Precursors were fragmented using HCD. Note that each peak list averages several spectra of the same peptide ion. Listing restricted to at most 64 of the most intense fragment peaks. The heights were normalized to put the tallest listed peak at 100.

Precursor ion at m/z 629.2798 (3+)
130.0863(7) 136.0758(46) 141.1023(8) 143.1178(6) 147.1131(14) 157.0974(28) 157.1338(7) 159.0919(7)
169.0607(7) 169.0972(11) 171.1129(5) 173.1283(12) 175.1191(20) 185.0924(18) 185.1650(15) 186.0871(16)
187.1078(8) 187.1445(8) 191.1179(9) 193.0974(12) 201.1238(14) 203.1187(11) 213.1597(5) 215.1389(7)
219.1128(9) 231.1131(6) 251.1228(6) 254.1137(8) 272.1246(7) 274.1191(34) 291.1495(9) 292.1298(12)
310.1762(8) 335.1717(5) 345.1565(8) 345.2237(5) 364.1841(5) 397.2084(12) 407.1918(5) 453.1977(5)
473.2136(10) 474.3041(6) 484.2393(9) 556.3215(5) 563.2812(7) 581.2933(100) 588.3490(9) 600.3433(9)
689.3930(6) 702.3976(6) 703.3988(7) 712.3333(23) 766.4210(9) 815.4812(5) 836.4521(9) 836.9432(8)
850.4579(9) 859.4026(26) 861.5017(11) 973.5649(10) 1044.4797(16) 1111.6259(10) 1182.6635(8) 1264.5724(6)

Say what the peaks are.
| m/z | ion |
|---|---|
| 147.1131 | y1 +K |
| 310.1762 | y2 +Y |
| 397.2084 | y3 +S |
| 484.2393 | y4 +S |
| 581.2933 | y5 +P |
| 291.1495 | y5^2 |
| 712.3333 | y6 +M |
| 859.4026 | y7 +F |
| 1044.4797 | y9 +GQ |
| 1264.5724 | y11 +GY |
| 292.1298 | b3 +GSF |
| 130.0863 | y1-NH3 |
| 563.2812 | y5-H2O |
| 274.1191 | b3-H2O |
| 345.1565 | b4-H2O |
| 473.2136 | b6-H2O |
| 157.0974 | internal-PS-CO |
| 185.0924 | internal-PS |
| 186.0871 | internal-GQ |
| 191.1179 | internal-FA-CO |
| 219.1128 | internal-FA |
| 254.1137 | internal-PSS-H2O |
| 272.1246 | internal-PSS |
| 136.0758 | immonium Y |

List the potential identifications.
GSFAGAMGYGQFMPSSYK
Estimated probability: 0.99

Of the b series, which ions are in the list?
b3.

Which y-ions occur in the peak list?
y1, y2, y3, y4, y5, y6, y7, y9 and y11.

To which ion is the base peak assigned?
It is y5 at m/z 581.2933: the last 5 residues (PSSYK), charge 1+.

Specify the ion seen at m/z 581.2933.
You are looking at y5 at m/z 581.2933, which corresponds to the last 5 residues (PSSYK), charge 1+.